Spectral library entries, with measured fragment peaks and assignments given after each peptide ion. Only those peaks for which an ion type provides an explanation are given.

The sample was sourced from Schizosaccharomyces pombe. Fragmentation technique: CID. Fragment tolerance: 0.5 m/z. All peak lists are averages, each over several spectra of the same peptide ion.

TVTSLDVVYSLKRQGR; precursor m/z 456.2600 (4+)
1. 173.10   5 (a2)
2. 201.10   3 (b2)
3. 504.30   5 (y8^2)
4. 541.50   100 (y14^3)
5. 554.10   2 (y9^2)
6. 717.60   4 (y12^2)
Probability: 0.99